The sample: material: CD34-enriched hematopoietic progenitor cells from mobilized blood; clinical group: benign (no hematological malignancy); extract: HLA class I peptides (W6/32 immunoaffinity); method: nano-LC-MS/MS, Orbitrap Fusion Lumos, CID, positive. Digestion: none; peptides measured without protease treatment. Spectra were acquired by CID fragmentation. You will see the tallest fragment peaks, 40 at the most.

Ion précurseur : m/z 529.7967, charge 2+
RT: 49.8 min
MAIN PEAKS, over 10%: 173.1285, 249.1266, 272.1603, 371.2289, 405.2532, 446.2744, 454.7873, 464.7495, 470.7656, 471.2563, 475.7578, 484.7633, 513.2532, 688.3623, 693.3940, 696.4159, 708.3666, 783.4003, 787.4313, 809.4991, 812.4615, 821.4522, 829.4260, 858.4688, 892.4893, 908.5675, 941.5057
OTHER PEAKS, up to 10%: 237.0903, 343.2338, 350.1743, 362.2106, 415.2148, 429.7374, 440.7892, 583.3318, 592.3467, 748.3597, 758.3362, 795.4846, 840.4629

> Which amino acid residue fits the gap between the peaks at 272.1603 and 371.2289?
Gap of 99.0686 observed, consistent with residue mass 99.0684 for valine (V).

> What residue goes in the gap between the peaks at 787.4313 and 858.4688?
A gap of 71.0375 fits alanine (A), residue mass 71.0371.

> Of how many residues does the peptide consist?
10 amino acid residues.

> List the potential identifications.
#1 SLAVGDRLEV [firm]

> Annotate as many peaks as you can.
173.13 = a2, 272.16 = b3, 343.23 = a4, 371.23 = b4, 429.74 = y8^2+, 471.26 = b9^2+, 688.36 = y6, 787.43 = y7, 812.46 = b8, 840.46 = y8-H2O, 858.47 = y8, 941.51 = b9